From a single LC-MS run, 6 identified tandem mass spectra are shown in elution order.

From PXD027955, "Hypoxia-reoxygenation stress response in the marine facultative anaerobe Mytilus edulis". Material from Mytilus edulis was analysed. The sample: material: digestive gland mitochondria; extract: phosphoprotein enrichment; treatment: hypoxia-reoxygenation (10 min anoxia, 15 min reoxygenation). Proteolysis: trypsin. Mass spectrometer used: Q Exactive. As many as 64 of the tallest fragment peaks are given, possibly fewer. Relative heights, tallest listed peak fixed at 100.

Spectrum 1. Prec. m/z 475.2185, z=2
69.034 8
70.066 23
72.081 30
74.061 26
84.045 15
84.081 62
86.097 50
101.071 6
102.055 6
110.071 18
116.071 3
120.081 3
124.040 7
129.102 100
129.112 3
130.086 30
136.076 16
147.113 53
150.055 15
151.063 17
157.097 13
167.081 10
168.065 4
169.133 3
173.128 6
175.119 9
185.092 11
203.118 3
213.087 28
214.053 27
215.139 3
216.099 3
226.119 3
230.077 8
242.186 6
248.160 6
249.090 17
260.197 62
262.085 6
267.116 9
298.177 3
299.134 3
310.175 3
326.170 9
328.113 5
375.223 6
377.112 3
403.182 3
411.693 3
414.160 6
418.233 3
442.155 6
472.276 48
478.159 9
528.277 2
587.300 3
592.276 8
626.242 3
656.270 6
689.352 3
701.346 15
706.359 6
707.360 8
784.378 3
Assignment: TM(+15.99)NDPDIK
Probability: 99%
Error: +0.2 ppm | Bonds covered: 6 of 7
Peaks accounted for:
147.113 y1
260.197 y2
375.223 y3
472.276 y4
587.300 y5
701.346 y6
249.090 b2
478.159 b4
129.102 y1-H2O
130.086 y1-NH3
242.186 y2-H2O
784.378 y7-CH4SO
185.092 b2-CH4SO
299.134 b3-CH4SO
414.160 b4-CH4SO
626.242 b6-CH4SO
74.061 a1
326.170 internal PDI
328.113 internal DPD
377.112 internal M(+15.99)ND
442.155 internal NDPD
70.066 P immonium
84.081 K-NH3 immonium
86.097 L/I immonium

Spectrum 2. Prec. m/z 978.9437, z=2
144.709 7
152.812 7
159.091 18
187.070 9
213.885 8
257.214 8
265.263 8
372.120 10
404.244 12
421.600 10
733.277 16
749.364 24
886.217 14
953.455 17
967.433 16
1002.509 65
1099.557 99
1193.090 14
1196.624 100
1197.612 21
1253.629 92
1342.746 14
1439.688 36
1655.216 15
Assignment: WSDEGEGPPPGVSEEEKK
Probability: 90%
Error: -1.0 ppm | Bonds covered: 7 of 17
Peaks accounted for:
404.244 y3
749.364 y6
1002.509 y9
1099.557 y10
1196.624 y11
1253.629 y12
1439.688 y14
187.070 internal EG
159.091 W immonium

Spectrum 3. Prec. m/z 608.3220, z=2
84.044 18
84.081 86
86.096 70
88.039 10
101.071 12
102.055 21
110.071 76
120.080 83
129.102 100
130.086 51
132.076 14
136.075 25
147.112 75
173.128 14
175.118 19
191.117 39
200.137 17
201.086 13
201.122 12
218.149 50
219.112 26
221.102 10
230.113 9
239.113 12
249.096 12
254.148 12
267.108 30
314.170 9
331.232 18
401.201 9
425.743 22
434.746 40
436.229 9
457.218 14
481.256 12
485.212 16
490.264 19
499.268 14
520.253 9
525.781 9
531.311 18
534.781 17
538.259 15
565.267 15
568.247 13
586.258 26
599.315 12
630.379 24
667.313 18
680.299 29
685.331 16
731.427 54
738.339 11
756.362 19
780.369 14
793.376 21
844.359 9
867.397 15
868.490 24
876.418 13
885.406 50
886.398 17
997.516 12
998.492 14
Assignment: FAEHTVAELAK
Probability: 99%
Error: -0.1 ppm | Bonds covered: 10 of 10
Peaks accounted for:
147.112 y1
218.149 y2
331.232 y3
531.311 y5
630.379 y6
731.427 y7
868.490 y8
434.746 y8^2
499.268 y9^2
534.781 y10^2
219.112 b2
485.212 b4
586.258 b5
685.331 b6
756.362 b7
885.406 b8
998.492 b9
129.102 y1-H2O
130.086 y1-NH3
200.137 y2-H2O
201.122 y2-NH3
425.743 y8-H2O^2
490.264 y9-H2O^2
525.781 y10-H2O^2
568.247 b5-H2O
667.313 b6-H2O
867.397 b8-H2O
191.117 a2
457.218 a4
599.315 precursor-H2O^2
201.086 internal AE
221.102 internal HT-H2O
239.113 internal HT
249.096 internal EH-H2O
267.108 internal EH
314.170 internal AEL
401.201 internal TVAE
84.044 E-H2O immonium
84.081 K-NH3 immonium
86.096 L/I immonium
102.055 E immonium
110.071 H immonium
120.080 F immonium
Looks chimeric with: NC(+57.02)M(+15.99)LDENFR [z=2] - y1 175.118, y3 436.229, y4 565.267, y5 680.299, y6 793.376

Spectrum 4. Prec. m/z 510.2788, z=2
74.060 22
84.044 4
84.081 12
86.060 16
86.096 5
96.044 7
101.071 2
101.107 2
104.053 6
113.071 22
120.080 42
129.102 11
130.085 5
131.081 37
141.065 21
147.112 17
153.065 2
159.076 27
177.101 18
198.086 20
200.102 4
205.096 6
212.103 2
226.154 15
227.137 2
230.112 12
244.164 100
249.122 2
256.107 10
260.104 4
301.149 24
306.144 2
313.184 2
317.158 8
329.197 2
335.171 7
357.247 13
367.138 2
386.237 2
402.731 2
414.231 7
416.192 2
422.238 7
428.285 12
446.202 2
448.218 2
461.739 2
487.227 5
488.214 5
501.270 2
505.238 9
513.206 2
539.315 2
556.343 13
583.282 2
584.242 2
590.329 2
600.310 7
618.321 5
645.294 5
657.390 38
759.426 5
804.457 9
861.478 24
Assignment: GTGFTQALPK
Probability: 99%
Error: -1.7 ppm | Bonds covered: 8 of 9
Peaks accounted for:
147.112 y1
244.164 y2
357.247 y3
428.285 y4
556.343 y5
657.390 y6
329.197 y6^2
804.457 y7
402.731 y7^2
861.478 y8
159.076 b2
129.102 y1-H2O
130.085 y1-NH3
226.154 y2-H2O
227.137 y2-NH3
539.315 y5-NH3
422.238 y8-H2O^2
141.065 b2-H2O
198.086 b3-H2O
446.202 b5-H2O
645.294 b7-H2O
131.081 a2
501.270 precursor-H2O^2
177.101 internal GF-CO
200.102 internal QA
205.096 internal GF
212.103 internal TQ-H2O
230.112 internal TQ
249.122 internal FT
301.149 internal TQA
306.144 internal TGF
313.184 internal QAL
414.231 internal TQAL
448.218 internal FTQA
74.060 T immonium
84.044 Q-NH3 immonium
84.081 K-NH3 immonium
86.096 L/I immonium
101.071 Q immonium
101.107 K immonium
120.080 F immonium

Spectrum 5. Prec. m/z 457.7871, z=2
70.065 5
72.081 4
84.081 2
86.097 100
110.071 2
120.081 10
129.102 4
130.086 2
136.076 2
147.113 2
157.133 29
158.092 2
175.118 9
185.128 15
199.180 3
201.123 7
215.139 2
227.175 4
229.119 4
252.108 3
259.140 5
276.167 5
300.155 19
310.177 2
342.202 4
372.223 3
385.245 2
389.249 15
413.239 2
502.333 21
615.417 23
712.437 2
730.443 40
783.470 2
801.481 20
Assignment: LADLLLTR
Probability: 99%
Error: -0.0 ppm | Bonds covered: 7 of 7
Peaks accounted for:
175.118 y1
276.167 y2
389.249 y3
502.333 y4
615.417 y5
730.443 y6
801.481 y7
185.128 b2
300.155 b3
413.239 b4
158.092 y1-NH3
259.140 y2-NH3
372.223 y3-NH3
712.437 y6-H2O
783.470 y7-H2O
157.133 a2
385.245 a4
199.180 internal LL-CO
201.123 internal DL-CO
215.139 internal LT
227.175 internal LL
229.119 internal DL
342.202 internal DLL
86.097 L/I immonium

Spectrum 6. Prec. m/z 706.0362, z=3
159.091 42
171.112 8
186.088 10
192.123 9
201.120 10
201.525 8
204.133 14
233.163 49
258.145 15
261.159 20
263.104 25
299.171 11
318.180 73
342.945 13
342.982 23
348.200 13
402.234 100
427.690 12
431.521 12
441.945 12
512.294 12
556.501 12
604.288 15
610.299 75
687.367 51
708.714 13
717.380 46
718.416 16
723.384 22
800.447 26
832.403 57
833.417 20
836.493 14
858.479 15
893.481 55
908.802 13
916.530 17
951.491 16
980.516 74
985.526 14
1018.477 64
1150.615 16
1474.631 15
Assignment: SGLKDSVLGQIWDLSDPTGK
Probability: 99%
Error: +0.9 ppm | Bonds covered: 10 of 19
Peaks accounted for:
204.133 y2
402.234 y4
604.288 y6
717.380 y7
832.403 y8
1018.477 y9
258.145 b3
687.367 b7
800.447 b8
985.526 b10
299.171 internal LGQ
159.091 W immonium